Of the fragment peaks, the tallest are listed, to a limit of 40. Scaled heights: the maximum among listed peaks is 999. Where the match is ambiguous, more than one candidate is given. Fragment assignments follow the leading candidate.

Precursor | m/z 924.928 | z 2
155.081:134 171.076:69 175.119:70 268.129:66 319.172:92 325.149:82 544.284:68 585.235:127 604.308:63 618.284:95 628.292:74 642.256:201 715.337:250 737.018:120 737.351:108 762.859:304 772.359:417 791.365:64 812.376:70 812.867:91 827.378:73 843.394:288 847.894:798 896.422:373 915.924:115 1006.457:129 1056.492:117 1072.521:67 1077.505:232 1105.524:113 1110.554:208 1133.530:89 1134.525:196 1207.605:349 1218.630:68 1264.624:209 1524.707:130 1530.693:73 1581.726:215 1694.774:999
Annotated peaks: y1 +R = 175.119, y3 +SG = 319.172, y6 +P(ox)GE = 618.284, y7 +P = 715.337, y8 +G = 772.359, y9 +A = 843.394, y12 +PGL = 1110.554, y13 +P = 1207.605, y13++ = 604.308, y14 +G = 1264.624, y16 +P(ox)M(ox) = 1524.707, y16++ = 762.859, y17 +G = 1581.726, y17++ = 791.365, y18 +P(ox) = 1694.774, y18++ = 847.894, y19++ +P = 896.422, b2 +GP = 155.081, b3 +P(ox) = 268.129, b4 +G = 325.149, b6 +P(ox)M(ox) = 585.235, b7 +G = 642.256, b11 = 1006.457, b12 +A = 1077.505, b13 +G = 1134.525, b17 = 1530.693, parent-H2O++ = 915.924, P(ox)G internal = 171.076
Putative IDs:
  GPP(ox)GP(ox)M(ox)GPPGLAGPP(ox)GESGR (confidence 75%)
Neutral mass: 1847.841 Da

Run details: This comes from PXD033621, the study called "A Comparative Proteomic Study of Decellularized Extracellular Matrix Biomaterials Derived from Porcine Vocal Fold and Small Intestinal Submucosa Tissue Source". The biological source of the sample is Sus scrofa. Protease used: trypsin. For these measurements the instrument was Orbitrap Fusion.